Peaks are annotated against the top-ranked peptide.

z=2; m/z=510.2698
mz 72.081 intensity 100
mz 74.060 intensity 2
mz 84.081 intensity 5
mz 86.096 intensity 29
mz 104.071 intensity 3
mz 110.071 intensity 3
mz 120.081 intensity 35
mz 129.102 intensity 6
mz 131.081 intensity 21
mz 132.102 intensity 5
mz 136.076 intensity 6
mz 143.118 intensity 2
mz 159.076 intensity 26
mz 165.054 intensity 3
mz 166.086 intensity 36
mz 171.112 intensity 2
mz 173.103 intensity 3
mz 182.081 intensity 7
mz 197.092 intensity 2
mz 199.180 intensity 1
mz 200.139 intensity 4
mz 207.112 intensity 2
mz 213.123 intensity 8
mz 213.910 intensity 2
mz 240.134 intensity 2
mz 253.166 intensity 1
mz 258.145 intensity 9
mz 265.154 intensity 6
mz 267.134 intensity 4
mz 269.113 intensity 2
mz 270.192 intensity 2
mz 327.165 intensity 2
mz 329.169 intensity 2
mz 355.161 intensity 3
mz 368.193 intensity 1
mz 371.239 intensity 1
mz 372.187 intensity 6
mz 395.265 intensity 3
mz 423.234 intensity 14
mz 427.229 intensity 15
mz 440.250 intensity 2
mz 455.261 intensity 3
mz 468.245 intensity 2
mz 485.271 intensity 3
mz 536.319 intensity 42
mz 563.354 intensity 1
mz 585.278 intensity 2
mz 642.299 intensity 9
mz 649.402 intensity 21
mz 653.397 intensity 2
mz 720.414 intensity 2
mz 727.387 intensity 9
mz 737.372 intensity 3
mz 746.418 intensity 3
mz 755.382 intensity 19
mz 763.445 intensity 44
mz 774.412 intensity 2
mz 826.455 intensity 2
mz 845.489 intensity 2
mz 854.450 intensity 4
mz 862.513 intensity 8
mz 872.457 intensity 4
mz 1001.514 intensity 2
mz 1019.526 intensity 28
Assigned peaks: 166.086 is y1, 265.154 is y2, 872.457 is y9, 585.278 is b6, 642.299 is b7, 755.382 is b8, 854.450 is b9, 737.372 is b8-H2O, 727.387 is a8, 826.455 is a9, 1019.526 is p, 143.118 is internal-GL-CO, 171.112 is internal-GL, 72.081 is immonium V, 74.060 is immonium T, 86.096 is immonium L/I, 110.071 is immonium H, 120.081 is immonium F
Putative peptide: FAHGTAGLVF
Confidence in the match: 99%
Mods: none; Elemental formula: C49H70N12O12; Calculated mass: 1018.5236 Da; Bond coverage: 5 of 9; Protein: Heme A synthase COX15 (COX15, Q7KZN9); Residues: 263-272; Species: Homo sapiens; Observed mass: 1018.525 Da; Order taken from the database: A2-A6
Probable co-eluting peptide: SAVNIIRTF, charge 2, m/z 510.80; its peaks: 159.076 is b2, 258.145 is b3, 267.134 is y2, 372.187 is b4, 423.234 is y3, 485.271 is b5, 536.319 is y4, 649.402 is y5, 763.445 is y6, 862.513 is y7

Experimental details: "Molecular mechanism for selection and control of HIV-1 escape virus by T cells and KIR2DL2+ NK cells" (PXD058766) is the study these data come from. Organisms in this study: Homo sapiens and Human immunodeficiency virus 1. Sample conditions: strain: CD4.221-C*12:02; material: B lymphoblastoid cells; treatment: HIV-1 NL4-3 PolV472A infection; genotype: virus Pol V472A mutant; time: 3 days post infection; extract: HLA class I peptides (W6/32 immunoprecipitation); fraction: odd fraction pool. Keep in mind that nobody digested this sample with a protease before measuring it. Instrument used: Q Exactive HF.